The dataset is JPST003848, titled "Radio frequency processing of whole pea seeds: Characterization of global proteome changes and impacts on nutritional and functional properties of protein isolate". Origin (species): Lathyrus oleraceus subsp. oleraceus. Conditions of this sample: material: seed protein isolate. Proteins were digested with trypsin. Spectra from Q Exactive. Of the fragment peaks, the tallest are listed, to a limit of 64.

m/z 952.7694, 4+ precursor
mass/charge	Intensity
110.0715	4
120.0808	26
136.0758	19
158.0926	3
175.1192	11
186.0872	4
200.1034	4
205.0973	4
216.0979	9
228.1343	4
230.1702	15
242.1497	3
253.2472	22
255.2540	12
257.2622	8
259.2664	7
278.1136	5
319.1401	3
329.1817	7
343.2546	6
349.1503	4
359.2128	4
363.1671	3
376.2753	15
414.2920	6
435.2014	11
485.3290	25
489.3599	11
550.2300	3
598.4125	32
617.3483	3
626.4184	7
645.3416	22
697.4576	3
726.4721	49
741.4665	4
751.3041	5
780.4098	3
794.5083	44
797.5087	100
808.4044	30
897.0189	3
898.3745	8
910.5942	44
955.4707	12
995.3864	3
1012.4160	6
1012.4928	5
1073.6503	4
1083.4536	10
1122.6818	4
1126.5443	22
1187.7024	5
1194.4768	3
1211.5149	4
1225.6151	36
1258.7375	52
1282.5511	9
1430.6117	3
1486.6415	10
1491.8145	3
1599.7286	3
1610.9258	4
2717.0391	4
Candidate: (+229.16)-EASQYFGNVLSQFVTNLASATDITNLPAHLK(+229.16) (prob. 0.90)
Mods: a TMT 6/10/11-plex tag on the N-terminus and a TMT 6/10/11-plex tag on K31
Formula: C166[13C]8H273N41[15N]2O52
Mass error: +6.2 ppm
Share of listed intensity explained: 37%
Backbone bonds with an ion: 13 of 30
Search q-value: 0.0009
Species: Pisum sativum
Order not fixed by the main ion series: A2-Q4, L10-I23, T24-L26
Fragment annotation: 110.0715 is imm H | 120.0808 is imm F | 136.0758 is imm Y | 230.1702 is intact tag | 319.1401 is int(FGN) | 329.1817 is int(LSQ) | 359.2128 is b1 | 363.1671 is int(SQF) | 376.2753 is y1 | 489.3599 is y2 | 617.3483 is a4 | 626.4184 is y3 | 645.3416 is b4 | 697.4576 is y4 | 780.4098 is a5 | 794.5083 is y5 | 808.4044 is b5 | 955.4707 is b6 | 1012.4928 is b7 | 1122.6818 is y8 | 1126.5443 is b8 | 1225.6151 is b9 | 1491.8145 is y26-H2O²⁺
Probably mixed in: (+229.16)-LAAIQALYNALGFAQANFSNDMER, charge 3, m/z 953.16; its peaks: 175.1192 is y1 | 414.2920 is b2 | 435.2014 is y3 | 485.3290 is b3 | 550.2300 is y4 | 598.4125 is b4 | 726.4721 is b5 | 751.3041 is y6 | 797.5087 is b6 | 898.3745 is y7 | 910.5942 is b7 | 1012.4160 is y8 | 1073.6503 is b8 | 1083.4536 is y9 | 1187.7024 is b9 | 1211.5149 is y10 | 1258.7375 is b10 | 1282.5511 is y11 | 1486.6415 is y13 | 1599.7286 is y14